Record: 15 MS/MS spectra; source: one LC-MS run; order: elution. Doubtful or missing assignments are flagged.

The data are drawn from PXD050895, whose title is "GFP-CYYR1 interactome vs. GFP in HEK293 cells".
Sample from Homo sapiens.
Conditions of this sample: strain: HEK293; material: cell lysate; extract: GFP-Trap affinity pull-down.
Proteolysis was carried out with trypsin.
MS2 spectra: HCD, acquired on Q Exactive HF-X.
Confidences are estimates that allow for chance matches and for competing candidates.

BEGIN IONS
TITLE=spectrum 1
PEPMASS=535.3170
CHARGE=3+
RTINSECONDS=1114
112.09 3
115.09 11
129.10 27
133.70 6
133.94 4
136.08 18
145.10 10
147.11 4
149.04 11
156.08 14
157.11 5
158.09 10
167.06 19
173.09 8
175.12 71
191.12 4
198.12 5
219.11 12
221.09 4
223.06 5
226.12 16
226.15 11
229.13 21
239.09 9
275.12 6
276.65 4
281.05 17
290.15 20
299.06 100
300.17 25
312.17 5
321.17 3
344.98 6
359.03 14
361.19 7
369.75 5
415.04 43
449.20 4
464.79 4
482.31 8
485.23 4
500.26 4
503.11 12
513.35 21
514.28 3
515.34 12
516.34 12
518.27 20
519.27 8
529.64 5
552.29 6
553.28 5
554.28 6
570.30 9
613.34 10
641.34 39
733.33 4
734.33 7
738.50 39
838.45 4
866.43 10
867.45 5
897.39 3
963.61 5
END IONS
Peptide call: RAPASSAPQPKPLKR
Match probability: 0.90
Not ruled out: -
Elemental formula: C70H122N24O19
Identified fragments:
y1 +R: 175.12
y4 +PLK: 513.35
y6 +PK: 738.50
y6²⁺: 369.75
y8 +PQ: 963.61
y8²⁺: 482.31
b6: 570.30
b7 +A: 641.34
b7²⁺: 321.17
y1-H2O: 157.11
y1-NH3: 158.09
b6-H2O: 552.29
b6-H2O²⁺: 276.65
b7-H2O²⁺: 312.17
b8-NH3²⁺: 361.19
a7: 613.34
precursor-NH3³⁺: 529.64
imm R-NH3: 112.09

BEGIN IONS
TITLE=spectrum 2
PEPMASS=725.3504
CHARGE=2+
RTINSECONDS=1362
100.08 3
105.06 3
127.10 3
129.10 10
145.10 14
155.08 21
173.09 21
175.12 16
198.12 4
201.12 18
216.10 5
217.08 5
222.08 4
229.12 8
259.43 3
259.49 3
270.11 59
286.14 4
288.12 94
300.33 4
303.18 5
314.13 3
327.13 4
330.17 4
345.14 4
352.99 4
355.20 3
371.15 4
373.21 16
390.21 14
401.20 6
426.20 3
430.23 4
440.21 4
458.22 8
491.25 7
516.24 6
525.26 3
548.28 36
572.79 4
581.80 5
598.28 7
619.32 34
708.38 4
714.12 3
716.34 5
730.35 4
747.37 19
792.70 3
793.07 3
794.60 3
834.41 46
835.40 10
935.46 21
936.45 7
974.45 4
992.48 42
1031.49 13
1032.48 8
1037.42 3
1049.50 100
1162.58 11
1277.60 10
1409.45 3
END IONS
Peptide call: ATDLGGTSQAGTSQR
Match probability: 0.99
Not ruled out: -
Elemental formula: C56H96N20O25
Identified fragments:
y1 +R: 175.12
y2 +Q: 303.18
y3 +S: 390.21
y4 +T: 491.25
y5 +G: 548.28
y6 +A: 619.32
y7 +Q: 747.37
y8 +S: 834.41
y9 +T: 935.46
y10 +G: 992.48
y11 +G: 1049.50
y11²⁺: 525.26
y12 +L: 1162.58
y12²⁺: 581.80
y13 +D: 1277.60
b2 +AT: 173.09
b3 +D: 288.12
b4 +L: 401.20
b5 +G: 458.22
y7-NH3: 730.35
y11-H2O: 1031.49
y11-NH3: 1032.48
y11-H2O²⁺: 516.24
y12-H2O²⁺: 572.79
b2-H2O: 155.08
b3-H2O: 270.11
b5-H2O: 440.21
b7-H2O: 598.28
a2: 145.10
a4: 373.21
a5: 430.23
precursor-H2O²⁺: 716.34
internal DL-CO: 201.12
internal SQ: 216.10
internal TD: 217.08
internal DL: 229.12
internal DLG: 286.14
internal TDL: 330.17

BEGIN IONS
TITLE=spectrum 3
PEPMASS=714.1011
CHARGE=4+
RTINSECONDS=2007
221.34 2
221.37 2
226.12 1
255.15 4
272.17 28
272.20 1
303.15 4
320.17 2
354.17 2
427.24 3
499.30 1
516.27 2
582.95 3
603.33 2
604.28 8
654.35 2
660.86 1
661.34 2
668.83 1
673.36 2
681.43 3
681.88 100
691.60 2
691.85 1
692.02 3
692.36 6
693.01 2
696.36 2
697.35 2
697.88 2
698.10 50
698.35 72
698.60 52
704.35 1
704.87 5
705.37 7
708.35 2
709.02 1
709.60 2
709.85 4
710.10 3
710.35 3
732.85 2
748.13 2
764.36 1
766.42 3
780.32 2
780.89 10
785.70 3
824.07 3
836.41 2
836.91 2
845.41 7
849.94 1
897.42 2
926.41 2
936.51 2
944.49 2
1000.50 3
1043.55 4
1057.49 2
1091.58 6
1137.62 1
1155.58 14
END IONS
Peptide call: YRPSM[Oxidation]EGYRAPSRQDVYGPQPQVR
Match probability: 0.60
Not ruled out: -
Identified fragments:
y4: 499.30
y8: 944.49
y18³⁺: 692.02
y22³⁺: 845.41
b2 +YR: 320.17
b15³⁺: 604.28
b20³⁺: 785.70
y17-NH3²⁺: 1000.50
b2-NH3: 303.15
precursor-CH4SO⁴⁺: 698.10
precursor-H2O⁴⁺: 709.60
y18³⁺ 13C: 692.36
precursor-CH4SO⁴⁺ 13C: 698.35
precursor-CH4SO⁴⁺ 13C2: 698.60
precursor-H2O⁴⁺ 13C: 709.85
precursor-H2O⁴⁺ 13C2: 710.10
precursor-H2O⁴⁺ 13C3: 710.35
Likely co-fragmented peptide: VNGRPLEM[Oxidation]IEPR, charge 2, m/z 713.88; its peaks: y2 272.17, b4 427.24, y5 661.34, b7 766.42, b10 1155.58

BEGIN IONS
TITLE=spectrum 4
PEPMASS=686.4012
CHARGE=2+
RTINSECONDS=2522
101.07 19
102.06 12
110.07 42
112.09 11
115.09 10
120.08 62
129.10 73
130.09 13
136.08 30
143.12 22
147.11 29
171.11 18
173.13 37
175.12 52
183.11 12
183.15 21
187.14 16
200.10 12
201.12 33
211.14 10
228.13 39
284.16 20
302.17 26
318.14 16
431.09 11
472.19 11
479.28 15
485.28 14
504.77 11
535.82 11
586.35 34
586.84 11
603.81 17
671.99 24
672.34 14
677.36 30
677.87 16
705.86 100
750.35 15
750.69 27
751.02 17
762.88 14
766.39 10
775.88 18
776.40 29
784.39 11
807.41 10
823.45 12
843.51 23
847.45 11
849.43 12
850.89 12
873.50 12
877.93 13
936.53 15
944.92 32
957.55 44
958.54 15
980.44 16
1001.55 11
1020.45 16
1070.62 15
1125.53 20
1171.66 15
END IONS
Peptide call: SLTINGKEQLLR
Match probability: 0.90
Not ruled out: -
Elemental formula: C59H106N18O19
Identified fragments:
y1 +R: 175.12
y7: 843.51
y8 +N: 957.55
y8²⁺: 479.28
y9 +I: 1070.62
y9²⁺: 535.82
y10 +T: 1171.66
y10²⁺: 586.35
b2 +SL: 201.12
b3 +T: 302.17
b2-H2O: 183.11
b3-H2O: 284.16
a2: 173.13
imm Q: 101.07
imm E: 102.06
imm R-NH3: 112.09

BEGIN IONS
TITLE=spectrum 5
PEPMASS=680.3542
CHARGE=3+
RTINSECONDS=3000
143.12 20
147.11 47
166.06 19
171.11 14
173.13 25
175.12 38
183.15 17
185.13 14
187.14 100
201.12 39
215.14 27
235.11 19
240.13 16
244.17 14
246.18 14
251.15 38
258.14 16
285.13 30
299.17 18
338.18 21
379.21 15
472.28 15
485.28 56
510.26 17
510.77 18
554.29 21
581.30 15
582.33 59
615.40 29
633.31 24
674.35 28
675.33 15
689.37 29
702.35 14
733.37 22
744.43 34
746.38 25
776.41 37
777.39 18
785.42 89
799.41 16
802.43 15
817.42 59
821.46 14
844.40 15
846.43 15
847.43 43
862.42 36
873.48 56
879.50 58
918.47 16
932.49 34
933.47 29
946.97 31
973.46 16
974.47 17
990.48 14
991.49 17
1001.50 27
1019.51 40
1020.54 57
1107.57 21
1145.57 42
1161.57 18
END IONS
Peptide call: LIRGESEFSFEELRAQK
Match probability: 0.99
Not ruled out: -
Elemental formula: C90H143N25O29
Identified fragments:
y1 +K: 147.11
y5: 615.40
y6 +E: 744.43
y7 +E: 873.48
y8 +F: 1020.54
y8²⁺: 510.77
y9 +S: 1107.57
y9²⁺: 554.29
b7: 785.42
b8 +F: 932.49
b9 +S: 1019.51
b9²⁺: 510.26
b14²⁺: 847.43
b16²⁺ +AQ: 946.97
y2-NH3: 258.14
y4-NH3: 485.28
b9-H2O: 1001.50
precursor-H2O³⁺: 674.35

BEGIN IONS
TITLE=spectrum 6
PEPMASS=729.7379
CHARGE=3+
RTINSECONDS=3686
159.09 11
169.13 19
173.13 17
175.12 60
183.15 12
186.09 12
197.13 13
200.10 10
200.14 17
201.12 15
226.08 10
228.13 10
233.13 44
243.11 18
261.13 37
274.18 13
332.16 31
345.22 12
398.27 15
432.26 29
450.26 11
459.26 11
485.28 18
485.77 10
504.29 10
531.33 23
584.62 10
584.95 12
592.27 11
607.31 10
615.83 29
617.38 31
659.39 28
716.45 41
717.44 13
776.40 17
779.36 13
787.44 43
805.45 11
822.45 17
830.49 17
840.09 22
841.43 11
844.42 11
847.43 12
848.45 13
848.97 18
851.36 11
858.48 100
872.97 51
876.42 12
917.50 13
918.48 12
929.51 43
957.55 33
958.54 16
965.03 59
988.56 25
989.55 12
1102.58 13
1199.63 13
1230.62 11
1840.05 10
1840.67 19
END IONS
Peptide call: RTVFLVNSANQVAQQVSAVR
Match probability: 0.99
Not ruled out: -
Elemental formula: C94H159N31O29
Identified fragments:
y1 +R: 175.12
y2 +V: 274.18
y3 +A: 345.22
y4 +S: 432.26
y5 +V: 531.33
y6 +Q: 659.39
y7 +Q: 787.44
y8 +A: 858.48
y9 +V: 957.55
y11 +NQ: 1199.63
b4: 504.29
b5 +L: 617.38
b6 +V: 716.45
b7 +N: 830.49
b8²⁺ +S: 459.26
b9 +A: 988.56
b10 +N: 1102.58
b11²⁺ +Q: 615.83
b8-H2O²⁺: 450.26
b9-H2O²⁺: 485.77
b11-NH3²⁺: 607.31
internal TV-CO: 173.13
internal AN: 186.09
internal AQ: 200.10
internal QV-CO: 200.14
internal TV: 201.12
internal QV: 228.13
internal NQ: 243.11

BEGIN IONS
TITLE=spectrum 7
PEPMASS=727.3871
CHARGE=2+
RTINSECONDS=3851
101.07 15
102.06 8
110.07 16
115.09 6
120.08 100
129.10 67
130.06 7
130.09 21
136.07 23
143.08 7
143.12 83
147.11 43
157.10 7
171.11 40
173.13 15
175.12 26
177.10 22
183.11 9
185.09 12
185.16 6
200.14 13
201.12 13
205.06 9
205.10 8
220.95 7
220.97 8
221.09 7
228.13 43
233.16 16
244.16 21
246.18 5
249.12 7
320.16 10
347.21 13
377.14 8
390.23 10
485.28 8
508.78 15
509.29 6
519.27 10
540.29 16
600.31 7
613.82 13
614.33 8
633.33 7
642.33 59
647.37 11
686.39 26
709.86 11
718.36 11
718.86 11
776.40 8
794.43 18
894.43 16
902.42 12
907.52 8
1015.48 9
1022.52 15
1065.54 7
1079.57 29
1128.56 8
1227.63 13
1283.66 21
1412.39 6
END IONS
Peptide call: GIGFGDIFKEGSVK
Match probability: 0.99
Not ruled out: -
Elemental formula: C67H104N16O20
Identified fragments:
y1 +K: 147.11
y2 +V: 246.18
y4 +GS: 390.23
y5 +E: 519.27
y6 +K: 647.37
y7 +F: 794.43
y8 +I: 907.52
y10 +GD: 1079.57
y10²⁺: 540.29
y11²⁺ +F: 613.82
y12 +G: 1283.66
y12²⁺: 642.33
b2 +GI: 171.11
b3 +G: 228.13
y1-H2O: 129.10
y1-NH3: 130.09
y12-H2O²⁺: 633.33
a2: 143.12
a3: 200.14
internal GF-CO: 177.10
internal GF: 205.10
internal GFGD: 377.14
imm E: 102.06
imm F: 120.08

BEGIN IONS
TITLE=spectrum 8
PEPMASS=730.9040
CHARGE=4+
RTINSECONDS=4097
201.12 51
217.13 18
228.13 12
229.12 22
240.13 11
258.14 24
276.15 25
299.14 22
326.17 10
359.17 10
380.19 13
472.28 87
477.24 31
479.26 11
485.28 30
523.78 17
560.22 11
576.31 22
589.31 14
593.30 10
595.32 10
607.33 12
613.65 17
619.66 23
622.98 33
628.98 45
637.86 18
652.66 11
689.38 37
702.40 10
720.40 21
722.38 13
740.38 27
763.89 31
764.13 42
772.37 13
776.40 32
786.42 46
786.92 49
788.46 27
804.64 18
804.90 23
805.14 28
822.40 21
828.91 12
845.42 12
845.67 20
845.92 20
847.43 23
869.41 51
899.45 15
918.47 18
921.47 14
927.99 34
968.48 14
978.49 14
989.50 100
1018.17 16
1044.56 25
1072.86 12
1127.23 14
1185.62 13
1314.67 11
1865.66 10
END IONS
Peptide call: ELHINLIPNKQDRTLTIVDTGIGMTK
Match probability: 0.90
Not ruled out: -
Elemental formula: C127H218N36O40S
Identified fragments:
y8: 822.40
y9 +V: 921.47
y19²⁺: 1044.56
b3 +ELH: 380.19
b5 +IN: 607.33
b6 +L: 720.40
b5-H2O: 589.31
b6-H2O: 702.40
Likely co-fragmented peptide: SDIDEIVLVGGSTR, charge 2, m/z 730.88; its peaks: y5 477.24, b5 560.22, y6 576.31, b7 772.37, y8 788.46

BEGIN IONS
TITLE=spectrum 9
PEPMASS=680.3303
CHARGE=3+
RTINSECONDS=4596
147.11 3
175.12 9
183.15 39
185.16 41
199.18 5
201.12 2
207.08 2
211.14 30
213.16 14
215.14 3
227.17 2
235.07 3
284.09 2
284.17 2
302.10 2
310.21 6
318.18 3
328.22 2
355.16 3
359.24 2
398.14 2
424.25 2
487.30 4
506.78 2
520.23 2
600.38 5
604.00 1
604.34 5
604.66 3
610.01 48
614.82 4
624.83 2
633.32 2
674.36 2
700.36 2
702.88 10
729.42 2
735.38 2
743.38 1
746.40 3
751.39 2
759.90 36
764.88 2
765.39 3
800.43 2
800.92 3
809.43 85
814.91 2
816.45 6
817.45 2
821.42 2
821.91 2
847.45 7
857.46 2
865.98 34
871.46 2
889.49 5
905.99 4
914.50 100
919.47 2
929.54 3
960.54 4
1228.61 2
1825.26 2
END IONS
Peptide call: M[Oxidation]SYLELMEHPFFTLHK
Match probability: 0.90
Not ruled out: -
Elemental formula: C95H139N21O25S2
Identified fragments:
y1 +K: 147.11
y2 +H: 284.17
y7: 889.49
y11²⁺: 700.36
y12²⁺ +E: 764.88
y13²⁺ +L: 821.42
b2 +M[Oxidation]S: 235.07
b3 +Y: 398.14
a2: 207.08
Likely co-fragmented peptide: LVPLVNGVREFSEIQLAR, charge 3, m/z 680.72; its peaks: y1 175.12, b2 213.16, b3 310.21, y3 359.24, y4 487.30, y5 600.38, y6 729.42, y7 816.45

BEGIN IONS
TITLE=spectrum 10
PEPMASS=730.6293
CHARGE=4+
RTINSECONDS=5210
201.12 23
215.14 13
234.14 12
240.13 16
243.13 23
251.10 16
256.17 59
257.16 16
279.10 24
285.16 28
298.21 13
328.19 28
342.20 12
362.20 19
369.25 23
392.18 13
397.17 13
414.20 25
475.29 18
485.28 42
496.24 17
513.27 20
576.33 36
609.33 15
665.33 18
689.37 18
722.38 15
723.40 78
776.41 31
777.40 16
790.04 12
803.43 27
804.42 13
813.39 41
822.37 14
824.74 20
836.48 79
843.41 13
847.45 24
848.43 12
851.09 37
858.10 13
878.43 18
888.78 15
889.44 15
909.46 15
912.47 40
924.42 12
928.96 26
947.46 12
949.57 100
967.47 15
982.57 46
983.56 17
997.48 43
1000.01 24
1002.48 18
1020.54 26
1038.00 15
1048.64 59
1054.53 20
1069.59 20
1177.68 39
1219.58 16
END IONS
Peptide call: AIALIAEMIHTASLVHDDVIDDASSRR
Match probability: 0.90
Not ruled out: -
Elemental formula: C124H207N37O42S
Identified fragments:
y16²⁺: 878.43
y17²⁺ +T: 928.96
y18²⁺ +H: 997.48
y18³⁺: 665.33
y22²⁺: 1219.58
y22³⁺: 813.39
y23³⁺ +I: 851.09
y24³⁺ +L: 888.78
y25³⁺ +A: 912.47
b3 +AIA: 256.17
b4 +L: 369.25
internal IAL: 298.21
internal DVI: 328.19
Likely co-fragmented peptide: GNLEVLLFTIQSK, charge 2, m/z 731.42; its peaks: y2 234.14, b3 285.16, y3 362.20, b4 414.20, y4 475.29, b5 513.27, y5 576.33, y6 723.40, y7 836.48, y8 949.57, y10 1177.68

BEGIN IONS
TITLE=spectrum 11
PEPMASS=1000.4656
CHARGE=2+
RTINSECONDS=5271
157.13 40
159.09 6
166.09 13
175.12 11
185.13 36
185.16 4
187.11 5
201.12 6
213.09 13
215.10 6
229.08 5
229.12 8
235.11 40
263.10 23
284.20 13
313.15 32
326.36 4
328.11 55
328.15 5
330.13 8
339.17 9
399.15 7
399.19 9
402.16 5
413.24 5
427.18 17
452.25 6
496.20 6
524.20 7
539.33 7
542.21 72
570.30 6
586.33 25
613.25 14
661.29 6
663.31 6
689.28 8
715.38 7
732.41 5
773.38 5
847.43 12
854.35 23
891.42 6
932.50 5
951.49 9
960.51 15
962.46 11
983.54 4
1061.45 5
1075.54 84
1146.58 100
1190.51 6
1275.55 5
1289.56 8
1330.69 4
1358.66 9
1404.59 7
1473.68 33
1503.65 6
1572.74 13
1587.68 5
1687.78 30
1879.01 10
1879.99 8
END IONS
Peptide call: AIVEYRDLDAPDDVDFF
Match probability: 0.99
Not ruled out: -
Elemental formula: C91H130N20O31
Identified fragments:
y1 +F: 166.09
y2 +F: 313.15
y7: 854.35
y13: 1587.68
b2 +AI: 185.13
b3 +V: 284.20
b4 +E: 413.24
b6 +YR: 732.41
b7 +D: 847.43
b8 +L: 960.51
b9 +D: 1075.54
b10 +A: 1146.58
b12 +PD: 1358.66
b13 +D: 1473.68
b14 +V: 1572.74
b15 +D: 1687.78
b6-NH3: 715.38
a2: 157.13
internal DV-CO: 187.11
internal VE-CO: 201.12
internal PD: 213.09
internal DV: 215.10
internal VE: 229.12
internal DF-CO: 235.11
internal DF: 263.10
internal PDD: 328.11
internal DDV: 330.13
internal DAPD: 399.15
internal PDDV: 427.18
internal PDDVD: 542.21
internal PDDVDF: 689.28

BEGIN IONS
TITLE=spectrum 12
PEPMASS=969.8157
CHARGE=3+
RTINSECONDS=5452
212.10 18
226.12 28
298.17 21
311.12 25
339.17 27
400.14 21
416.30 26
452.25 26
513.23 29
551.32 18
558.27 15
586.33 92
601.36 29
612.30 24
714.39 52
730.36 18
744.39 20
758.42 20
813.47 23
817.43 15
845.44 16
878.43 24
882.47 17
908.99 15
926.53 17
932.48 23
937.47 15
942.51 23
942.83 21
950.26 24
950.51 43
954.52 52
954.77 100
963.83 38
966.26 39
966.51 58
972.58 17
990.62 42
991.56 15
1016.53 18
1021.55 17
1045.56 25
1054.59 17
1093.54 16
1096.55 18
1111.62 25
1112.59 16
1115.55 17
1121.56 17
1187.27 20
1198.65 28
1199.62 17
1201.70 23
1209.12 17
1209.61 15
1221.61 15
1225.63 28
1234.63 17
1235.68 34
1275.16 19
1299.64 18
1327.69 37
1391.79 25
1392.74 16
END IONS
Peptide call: ASIKDVLDSEGYLLFYHKQFLEYE
Match probability: 0.60
Not ruled out: -
Identified fragments:
y2 +YE: 311.12
y8: 1093.54
b11: 1115.55
b21²⁺: 1234.63
b14-NH3²⁺: 744.39
b15-H2O²⁺: 817.43
b21-H2O²⁺: 1225.63
precursor-H2O³⁺: 963.83

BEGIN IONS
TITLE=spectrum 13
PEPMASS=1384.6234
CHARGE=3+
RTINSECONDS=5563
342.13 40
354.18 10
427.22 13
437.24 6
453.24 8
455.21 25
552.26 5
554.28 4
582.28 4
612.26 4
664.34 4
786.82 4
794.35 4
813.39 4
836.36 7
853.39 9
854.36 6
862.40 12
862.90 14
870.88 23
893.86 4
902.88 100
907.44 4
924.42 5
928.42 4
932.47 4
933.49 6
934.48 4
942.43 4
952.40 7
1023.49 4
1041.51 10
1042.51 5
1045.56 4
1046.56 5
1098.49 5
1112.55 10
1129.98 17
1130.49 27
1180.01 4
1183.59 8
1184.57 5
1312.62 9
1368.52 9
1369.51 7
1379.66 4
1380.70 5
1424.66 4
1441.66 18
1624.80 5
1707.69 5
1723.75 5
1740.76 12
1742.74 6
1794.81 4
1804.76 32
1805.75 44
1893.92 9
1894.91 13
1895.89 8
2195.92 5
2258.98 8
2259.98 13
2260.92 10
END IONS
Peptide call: LGLGIDEDEVAAEEPNAAVPDEIPPLEGDEDASRM[Oxidation]EEVD
Match probability: 0.90
Not ruled out: -
Elemental formula: C173H271N43O73S
Identified fragments:
y6: 794.35
y8 +AS: 952.40
y12: 1368.52
y15 +PLE: 1707.69
y15²⁺: 854.36
y16 +P: 1804.76
y16²⁺: 902.88
y20: 2258.98
y20²⁺: 1129.98
b8: 813.39
b9 +E: 942.43
b10 +V: 1041.51
b11 +A: 1112.55
b12 +A: 1183.59
b13 +E: 1312.62
b14 +E: 1441.66
b18: 1794.81
b19 +V: 1893.92
b36²⁺: 1895.89
y16-CH4SO: 1740.76
y16-CH4SO²⁺: 870.88
y16-H2O²⁺: 893.86
b9-H2O: 924.42
b10-H2O: 1023.49
internal PDE: 342.13
internal PNAA: 354.18
internal EIPP: 437.24
internal PNAAV: 453.24
internal PDEI: 455.21
y20²⁺ 13C: 1130.49
y16 13C: 1805.75
b19 13C: 1894.91
y20 13C: 2259.98

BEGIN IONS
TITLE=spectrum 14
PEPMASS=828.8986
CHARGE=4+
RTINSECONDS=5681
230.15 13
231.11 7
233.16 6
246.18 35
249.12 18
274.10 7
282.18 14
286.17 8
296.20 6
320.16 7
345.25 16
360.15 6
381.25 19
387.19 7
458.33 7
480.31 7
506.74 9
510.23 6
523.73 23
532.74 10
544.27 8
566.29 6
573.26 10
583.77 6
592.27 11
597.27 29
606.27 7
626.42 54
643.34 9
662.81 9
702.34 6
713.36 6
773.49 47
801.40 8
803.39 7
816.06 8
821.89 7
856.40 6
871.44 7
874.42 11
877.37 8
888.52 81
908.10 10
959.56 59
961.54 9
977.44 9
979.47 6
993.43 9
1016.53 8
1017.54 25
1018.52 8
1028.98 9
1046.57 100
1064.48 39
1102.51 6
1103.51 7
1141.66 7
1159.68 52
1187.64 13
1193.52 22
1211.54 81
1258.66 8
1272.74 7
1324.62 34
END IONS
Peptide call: EFTNVYIKNFGEEVDDESLKELFSQFGK
Match probability: 0.90
Not ruled out: -
Elemental formula: C151H222N34O50
Identified fragments:
y5: 566.29
y6 +F: 713.36
y14²⁺: 821.89
y15²⁺ +V: 871.44
y18²⁺ +GEE: 1028.98
y19²⁺ +F: 1102.51
y21³⁺ +KN: 816.06
y23³⁺ +YI: 908.10
b3-H2O: 360.15
b5-H2O: 573.26
a2: 249.12

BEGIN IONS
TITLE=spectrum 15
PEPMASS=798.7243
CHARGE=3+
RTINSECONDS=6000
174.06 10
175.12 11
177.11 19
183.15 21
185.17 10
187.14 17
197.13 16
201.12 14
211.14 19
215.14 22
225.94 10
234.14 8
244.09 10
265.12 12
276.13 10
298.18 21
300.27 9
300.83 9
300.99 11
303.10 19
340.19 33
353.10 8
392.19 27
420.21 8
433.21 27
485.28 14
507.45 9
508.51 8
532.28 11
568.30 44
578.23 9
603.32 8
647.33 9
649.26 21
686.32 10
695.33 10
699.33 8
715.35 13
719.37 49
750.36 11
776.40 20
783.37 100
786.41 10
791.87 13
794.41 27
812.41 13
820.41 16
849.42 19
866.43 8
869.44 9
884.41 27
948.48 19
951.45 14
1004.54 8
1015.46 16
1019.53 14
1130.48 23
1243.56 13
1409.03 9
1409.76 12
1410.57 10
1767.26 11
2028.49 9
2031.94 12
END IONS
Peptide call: ITTYVSFPLELDMTPFM[Oxidation]ASSK
Match probability: 0.90
Not ruled out: -
Elemental formula: C109H168N22O34S2
Identified fragments:
y2 +SK: 234.14
y6: 686.32
y7 +P: 783.37
y7²⁺: 392.19
y8 +T: 884.41
y9 +M: 1015.46
y10 +D: 1130.48
y11 +L: 1243.56
y14²⁺ +PLE: 791.87
b2 +IT: 215.14
b7: 812.41
y7-CH4SO: 719.37
y8-CH4SO: 820.41
y9-CH4SO: 951.45
b2-H2O: 197.13
b3-H2O: 298.18
b6-H2O: 647.33
b7-H2O: 794.41
b9-H2O: 1004.54
a2: 187.14
internal PLELD: 568.30
internal PLELDM: 699.33